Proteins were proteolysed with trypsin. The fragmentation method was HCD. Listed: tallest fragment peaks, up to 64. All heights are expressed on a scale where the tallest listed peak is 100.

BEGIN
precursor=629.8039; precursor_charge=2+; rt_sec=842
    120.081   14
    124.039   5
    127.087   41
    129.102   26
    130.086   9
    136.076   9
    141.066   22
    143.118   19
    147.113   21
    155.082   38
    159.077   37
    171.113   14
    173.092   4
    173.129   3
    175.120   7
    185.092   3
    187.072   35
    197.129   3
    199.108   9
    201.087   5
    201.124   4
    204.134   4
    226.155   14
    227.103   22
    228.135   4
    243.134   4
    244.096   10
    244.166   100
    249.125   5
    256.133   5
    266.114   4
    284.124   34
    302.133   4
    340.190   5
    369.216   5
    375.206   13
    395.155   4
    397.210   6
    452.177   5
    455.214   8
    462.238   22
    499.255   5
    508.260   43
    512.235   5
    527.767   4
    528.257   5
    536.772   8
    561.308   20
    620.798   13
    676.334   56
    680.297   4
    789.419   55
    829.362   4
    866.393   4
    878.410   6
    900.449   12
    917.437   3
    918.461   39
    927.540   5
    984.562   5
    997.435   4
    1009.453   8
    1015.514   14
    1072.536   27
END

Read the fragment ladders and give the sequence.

For precursor m/z 629.8039 and charge 2+: neutral mass 1257.593 Da.

Reading the y ions from the C-terminus, with water plus a proton (19.018) as the start:
y1 147.113: +128.095 = K
y2 244.166: +97.053 = P
y3 375.206: +131.040 = M
y4 462.238: +87.032 = S
y5 561.308: +99.070 = V
y6 676.334: +115.026 = D
y7 789.419: +113.085 = L/I
y8 918.461: +129.042 = E
y9 1015.514: +97.053 = P
y10 1072.536: +57.022 = G
From the last y ion to the whole peptide (MH+): 186.06 = a gap that fits W, or A + D, or E + G (order open)

Beginning at a proton (1.007), read the b ions from the N-terminus:
b(n) 187.072: +186.065 = a gap that fits W, or A + D, or E + G (order open)
b(n) 244.096: +57.024 = G

Combined: {186.065}GPELDVSMPK. These steps give only the mass of each gap. Leu and Ile weigh the same, so both are written L.

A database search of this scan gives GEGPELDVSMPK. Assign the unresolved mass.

GE weighs 186.064, for the gap of 186.065.
Total: 1257.591 Da calculated, 1257.593 Da from the precursor.

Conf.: high
What each peak is:
ion	m/z
y2	244.166
y6	676.334
y7	789.419
y9^2	508.260
internal GP-28	127.087
y8	918.461
internal GP	155.082
a2	159.077
b2	187.072
internal EGP	284.124
y10	1072.536
y1-18	129.102
y4	462.238
internal PE	227.103
y1	147.113
y5	561.308
y2-18	226.155
y9	1015.514
p-18^2	620.798
y3	375.206
y8-18	900.449
b3	244.096
y1-17	130.086
internal PE-28	199.108
y10^2	536.772
internal PELD	455.214
internal GPEL	397.210
b5-18	452.177
y9-18^2	499.255
y10-17^2	528.257
internal EL	243.134
y10-18^2	527.767
internal EGP-18	266.114
b9-18	866.393
b10-18	997.435
internal DVS	302.133